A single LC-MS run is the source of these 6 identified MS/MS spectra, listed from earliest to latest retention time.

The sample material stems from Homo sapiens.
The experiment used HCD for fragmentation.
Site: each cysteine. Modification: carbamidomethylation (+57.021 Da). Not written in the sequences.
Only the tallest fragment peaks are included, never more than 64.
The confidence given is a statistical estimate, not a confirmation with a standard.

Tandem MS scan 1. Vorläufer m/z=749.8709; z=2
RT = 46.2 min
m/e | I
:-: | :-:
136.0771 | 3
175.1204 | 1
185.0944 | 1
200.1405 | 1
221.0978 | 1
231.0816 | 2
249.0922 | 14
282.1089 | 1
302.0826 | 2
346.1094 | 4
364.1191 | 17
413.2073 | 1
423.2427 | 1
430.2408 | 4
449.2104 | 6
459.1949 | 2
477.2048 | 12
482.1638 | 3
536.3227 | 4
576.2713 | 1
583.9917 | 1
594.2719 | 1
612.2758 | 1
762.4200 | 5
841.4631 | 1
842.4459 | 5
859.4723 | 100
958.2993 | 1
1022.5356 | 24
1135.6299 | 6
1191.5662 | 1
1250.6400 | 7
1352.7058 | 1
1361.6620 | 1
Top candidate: M[Oxidation]TDLYPPELFTR 0.99
Annotation: [(136.0771, "immonium Y"), (175.1204, "y1"), (185.0944, "b2-CH4SO"), (221.0978, "a2"), (231.0816, "b2-H2O"), (249.0922, "b2"), (346.1094, "b3-H2O"), (364.1191, "b3"), (413.2073, "b4-CH4SO"), (423.2427, "y3"), (430.2408, "y7²⁺"), (449.2104, "a4"), (459.1949, "b4-H2O"), (477.2048, "b4"), (536.3227, "y4"), (576.2713, "b5-CH4SO"), (762.4200, "y6"), (841.4631, "y7-H2O"), (842.4459, "y7-NH3"), (859.4723, "y7"), (1022.5356, "y8"), (1135.6299, "y9"), (1250.6400, "y10")]

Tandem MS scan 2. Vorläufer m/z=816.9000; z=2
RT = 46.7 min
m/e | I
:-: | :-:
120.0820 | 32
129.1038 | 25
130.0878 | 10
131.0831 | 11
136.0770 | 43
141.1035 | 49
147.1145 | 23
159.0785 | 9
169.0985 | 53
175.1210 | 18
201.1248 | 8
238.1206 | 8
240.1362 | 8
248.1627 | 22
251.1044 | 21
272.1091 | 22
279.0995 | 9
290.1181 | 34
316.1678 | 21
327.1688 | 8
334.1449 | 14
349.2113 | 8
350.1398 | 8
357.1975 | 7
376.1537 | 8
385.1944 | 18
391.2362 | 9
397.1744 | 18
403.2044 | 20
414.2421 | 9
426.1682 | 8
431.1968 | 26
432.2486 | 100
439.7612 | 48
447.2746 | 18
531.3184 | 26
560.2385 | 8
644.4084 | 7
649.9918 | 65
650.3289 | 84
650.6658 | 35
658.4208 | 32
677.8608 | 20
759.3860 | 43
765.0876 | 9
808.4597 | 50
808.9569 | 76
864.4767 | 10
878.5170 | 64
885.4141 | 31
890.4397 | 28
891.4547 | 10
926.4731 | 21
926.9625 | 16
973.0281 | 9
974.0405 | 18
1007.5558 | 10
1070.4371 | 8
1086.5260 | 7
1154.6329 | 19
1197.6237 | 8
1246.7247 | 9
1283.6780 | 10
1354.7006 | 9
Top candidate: DYAEFEPHIVPSTK 0.99
Annotation: [(120.0820, "immonium F"), (129.1038, "y1-H2O"), (130.0878, "y1-NH3"), (136.0770, "immonium Y"), (147.1145, "y1"), (248.1627, "y2"), (251.1044, "a2"), (279.0995, "b2"), (350.1398, "b3"), (391.2362, "y7²⁺"), (414.2421, "y4-H2O"), (432.2486, "y4"), (439.7612, "y8²⁺"), (447.2746, "internal PHIV"), (531.3184, "y5"), (644.4084, "y6"), (677.8608, "y12²⁺"), (759.3860, "y13²⁺"), (878.5170, "y8"), (1007.5558, "y9"), (1154.6329, "y10"), (1283.6780, "y11"), (1354.7006, "y12")]

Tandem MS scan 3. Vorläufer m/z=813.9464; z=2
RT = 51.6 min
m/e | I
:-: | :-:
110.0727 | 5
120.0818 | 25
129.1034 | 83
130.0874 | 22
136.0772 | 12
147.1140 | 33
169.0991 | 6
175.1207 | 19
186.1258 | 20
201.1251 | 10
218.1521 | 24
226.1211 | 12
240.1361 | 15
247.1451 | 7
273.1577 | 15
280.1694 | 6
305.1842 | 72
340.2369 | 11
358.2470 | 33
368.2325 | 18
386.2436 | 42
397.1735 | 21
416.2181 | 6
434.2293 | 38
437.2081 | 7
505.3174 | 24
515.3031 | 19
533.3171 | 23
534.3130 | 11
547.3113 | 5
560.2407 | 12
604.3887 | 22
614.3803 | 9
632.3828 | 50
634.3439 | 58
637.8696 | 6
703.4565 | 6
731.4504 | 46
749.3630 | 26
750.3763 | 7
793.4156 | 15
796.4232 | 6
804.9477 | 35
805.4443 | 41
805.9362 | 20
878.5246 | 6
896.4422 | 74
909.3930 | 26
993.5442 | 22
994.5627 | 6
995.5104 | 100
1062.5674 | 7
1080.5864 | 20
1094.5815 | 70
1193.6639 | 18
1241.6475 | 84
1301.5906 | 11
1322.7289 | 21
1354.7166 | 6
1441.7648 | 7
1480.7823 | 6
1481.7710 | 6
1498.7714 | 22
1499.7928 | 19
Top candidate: KGSIFVVFDSIESAK 0.99
Annotation: [(120.0818, "immonium F"), (129.1034, "y1-H2O"), (130.0874, "y1-NH3"), (147.1140, "y1"), (169.0991, "b2-NH3"), (186.1258, "b2"), (201.1251, "y2-NH3"), (218.1521, "y2"), (247.1451, "internal FV"), (273.1577, "b3"), (305.1842, "y3"), (358.2470, "a4"), (368.2325, "b4-H2O"), (386.2436, "b4"), (416.2181, "y4-H2O"), (434.2293, "y4"), (505.3174, "a5"), (515.3031, "b5-H2O"), (533.3171, "b5"), (547.3113, "y5"), (604.3887, "a6"), (614.3803, "b6-H2O"), (632.3828, "b6"), (634.3439, "y6"), (703.4565, "a7"), (731.4504, "b7"), (749.3630, "y7"), (804.9477, "p-H2O²⁺"), (805.4443, "p-NH3²⁺"), (878.5246, "b8"), (896.4422, "y8"), (993.5442, "b9"), (995.5104, "y9"), (1062.5674, "b10-H2O"), (1080.5864, "b10"), (1094.5815, "y10"), (1193.6639, "b11"), (1241.6475, "y11"), (1322.7289, "b12"), (1354.7166, "y12"), (1441.7648, "y13"), (1480.7823, "b14"), (1481.7710, "y14-NH3"), (1498.7714, "y14")]

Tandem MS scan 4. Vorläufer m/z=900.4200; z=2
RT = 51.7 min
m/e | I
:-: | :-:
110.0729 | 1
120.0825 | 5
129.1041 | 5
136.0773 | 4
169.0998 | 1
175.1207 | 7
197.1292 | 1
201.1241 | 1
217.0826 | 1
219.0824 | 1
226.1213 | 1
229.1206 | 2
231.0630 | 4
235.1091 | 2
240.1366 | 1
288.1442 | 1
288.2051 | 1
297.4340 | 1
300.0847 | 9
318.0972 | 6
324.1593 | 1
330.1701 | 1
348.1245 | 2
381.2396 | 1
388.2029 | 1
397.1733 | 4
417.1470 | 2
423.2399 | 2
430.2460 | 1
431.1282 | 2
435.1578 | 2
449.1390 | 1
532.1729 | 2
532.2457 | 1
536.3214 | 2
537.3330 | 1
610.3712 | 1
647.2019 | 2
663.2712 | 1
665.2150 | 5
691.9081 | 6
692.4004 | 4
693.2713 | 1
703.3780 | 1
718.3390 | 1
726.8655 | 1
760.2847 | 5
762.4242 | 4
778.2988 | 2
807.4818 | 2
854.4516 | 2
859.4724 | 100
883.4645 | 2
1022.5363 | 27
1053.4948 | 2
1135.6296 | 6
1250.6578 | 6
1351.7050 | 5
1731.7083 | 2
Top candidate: DDSMTDLYPPELFTR 0.99
Annotation: [(120.0825, "immonium F"), (136.0773, "immonium Y"), (175.1207, "y1"), (201.1241, "internal DL-CO"), (217.0826, "internal TD"), (219.0824, "internal SM"), (229.1206, "internal DL"), (231.0630, "b2"), (300.0847, "b3-H2O"), (318.0972, "b3"), (324.1593, "internal PPE"), (330.1701, "internal TDL"), (348.1245, "internal MTD"), (423.2399, "y3"), (430.2460, "y7²⁺"), (431.1282, "b4-H2O"), (435.1578, "internal DSMT"), (449.1390, "b4"), (532.1729, "b5-H2O"), (536.3214, "y4"), (647.2019, "b6-H2O"), (665.2150, "b6"), (760.2847, "b7-H2O"), (762.4242, "y6"), (778.2988, "b7"), (859.4724, "y7"), (1022.5363, "y8"), (1135.6296, "y9"), (1250.6578, "y10"), (1351.7050, "y11")]

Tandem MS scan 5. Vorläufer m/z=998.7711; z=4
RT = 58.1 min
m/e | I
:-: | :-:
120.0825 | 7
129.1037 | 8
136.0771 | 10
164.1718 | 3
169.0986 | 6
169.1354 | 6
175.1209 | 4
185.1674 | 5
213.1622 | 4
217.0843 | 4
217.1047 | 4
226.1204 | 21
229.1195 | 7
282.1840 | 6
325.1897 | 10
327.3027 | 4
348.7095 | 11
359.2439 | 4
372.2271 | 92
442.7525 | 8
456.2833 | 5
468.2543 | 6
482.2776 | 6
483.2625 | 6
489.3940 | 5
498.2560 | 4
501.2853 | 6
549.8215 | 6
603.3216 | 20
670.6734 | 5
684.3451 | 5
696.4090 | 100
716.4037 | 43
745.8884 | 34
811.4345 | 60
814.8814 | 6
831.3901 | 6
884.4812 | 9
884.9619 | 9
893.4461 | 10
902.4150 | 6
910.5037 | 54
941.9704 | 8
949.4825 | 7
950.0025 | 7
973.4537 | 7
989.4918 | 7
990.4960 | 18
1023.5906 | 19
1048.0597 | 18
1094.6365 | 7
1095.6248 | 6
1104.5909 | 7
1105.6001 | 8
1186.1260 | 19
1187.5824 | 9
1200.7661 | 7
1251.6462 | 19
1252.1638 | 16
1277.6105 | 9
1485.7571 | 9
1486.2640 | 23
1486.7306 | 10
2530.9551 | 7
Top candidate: M[Oxidation]KVEVLPALTDNYMYLVIDDETKEAAIVDPVQPQK 0.90
Annotation: [(129.1037, "y1-H2O"), (136.0771, "immonium Y"), (169.0986, "internal PA"), (185.1674, "internal VL-CO"), (213.1622, "internal VL"), (217.0843, "internal TD"), (226.1204, "internal QP"), (229.1195, "internal VE"), (282.1840, "internal LPA"), (325.1897, "internal PVQ"), (348.7095, "y6²⁺"), (372.2271, "y3"), (442.7525, "b8²⁺"), (456.2833, "internal KVEV"), (482.2776, "y4-H2O"), (483.2625, "y4-NH3"), (498.2560, "internal PALTD"), (549.8215, "b10²⁺"), (603.3216, "b5"), (696.4090, "y6"), (716.4037, "b6"), (745.8884, "b13²⁺"), (811.4345, "y7"), (910.5037, "y8"), (941.9704, "y17²⁺"), (949.4825, "b16²⁺"), (990.4960, "b26³⁺"), (1023.5906, "y9"), (1048.0597, "y19²⁺"), (1094.6365, "y10"), (1104.5909, "y20²⁺"), (1186.1260, "y21²⁺"), (1251.6462, "y22²⁺")]

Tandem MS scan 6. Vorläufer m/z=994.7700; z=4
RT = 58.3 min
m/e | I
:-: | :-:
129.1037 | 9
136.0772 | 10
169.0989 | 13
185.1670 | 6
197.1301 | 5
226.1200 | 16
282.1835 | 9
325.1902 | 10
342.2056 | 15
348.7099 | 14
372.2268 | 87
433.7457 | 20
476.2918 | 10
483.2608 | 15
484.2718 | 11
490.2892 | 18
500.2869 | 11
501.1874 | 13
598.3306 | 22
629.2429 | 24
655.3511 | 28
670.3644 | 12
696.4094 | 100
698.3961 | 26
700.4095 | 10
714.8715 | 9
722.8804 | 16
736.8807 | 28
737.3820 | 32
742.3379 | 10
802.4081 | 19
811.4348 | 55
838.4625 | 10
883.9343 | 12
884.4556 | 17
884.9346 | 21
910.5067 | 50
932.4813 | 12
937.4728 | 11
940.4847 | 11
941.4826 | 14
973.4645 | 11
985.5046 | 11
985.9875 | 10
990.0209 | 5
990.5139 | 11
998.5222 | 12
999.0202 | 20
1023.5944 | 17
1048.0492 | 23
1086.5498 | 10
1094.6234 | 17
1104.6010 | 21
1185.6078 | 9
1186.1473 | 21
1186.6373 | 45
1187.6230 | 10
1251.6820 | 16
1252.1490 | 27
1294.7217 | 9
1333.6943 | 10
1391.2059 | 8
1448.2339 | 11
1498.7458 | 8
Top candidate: MKVEVLPALTDNYMYLVIDDETKEAAIVDPVQPQK 0.90
Annotation: [(129.1037, "y1-H2O"), (136.0772, "immonium Y"), (169.0989, "internal PA"), (197.1301, "internal PV"), (226.1200, "internal QP"), (282.1835, "internal LPA"), (325.1902, "internal PVQ"), (342.2056, "internal EVL"), (348.7099, "y6²⁺"), (372.2268, "y3"), (483.2608, "y4-NH3"), (500.2869, "y4"), (696.4094, "y6"), (700.4095, "b6"), (811.4348, "y7"), (884.4556, "y16²⁺"), (884.9346, "b15²⁺"), (910.5067, "y8"), (932.4813, "b16-H2O²⁺"), (941.4826, "b16²⁺"), (990.0209, "y18-NH3²⁺"), (990.5139, "p-NH3⁴⁺"), (998.5222, "y18²⁺"), (999.0202, "y18²⁺+i"), (1023.5944, "y9"), (1048.0492, "y19²⁺"), (1094.6234, "y10"), (1104.6010, "y20²⁺"), (1186.1473, "y21²⁺"), (1294.7217, "y12")]